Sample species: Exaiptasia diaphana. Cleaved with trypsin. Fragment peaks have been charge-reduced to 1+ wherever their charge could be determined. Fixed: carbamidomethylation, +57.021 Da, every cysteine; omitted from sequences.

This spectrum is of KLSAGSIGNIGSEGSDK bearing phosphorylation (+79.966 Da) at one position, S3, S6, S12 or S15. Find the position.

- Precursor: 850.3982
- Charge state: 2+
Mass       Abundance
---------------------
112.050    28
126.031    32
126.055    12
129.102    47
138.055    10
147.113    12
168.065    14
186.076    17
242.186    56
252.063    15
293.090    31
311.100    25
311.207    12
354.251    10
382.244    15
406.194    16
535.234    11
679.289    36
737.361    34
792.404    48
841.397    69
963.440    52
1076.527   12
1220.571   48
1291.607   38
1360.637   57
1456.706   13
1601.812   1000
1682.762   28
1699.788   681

Fits S3, not S6: y13 at 1220.571 and y14 at 1291.607. Take y10 at 963.440, y13 at 1220.571 and y14 at 1291.607: this evidence fits S3 and not S12. Putting the modification on S3 matches y10 at 963.440, y13 at 1220.571 and y14 at 1291.607; putting it on S15 does not. With the modification at S3, the peptide reads KLS[+79.9663]AGSIGNIGSEGSDK.

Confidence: 98%
Labelled peaks:
m/z 147.113: y1
m/z 406.194: y4
m/z 535.234: y5
m/z 679.289: y7
m/z 963.440: y10
m/z 1076.527: y11
m/z 1220.571: y13
m/z 1291.607: y14
m/z 242.186: b2
m/z 737.361: b7
m/z 129.102: y1-18
m/z 1360.637: y15-98
m/z 311.207: b3-98
m/z 382.244: b4-98
m/z 841.397: prec-18^2
m/z 1699.788: prec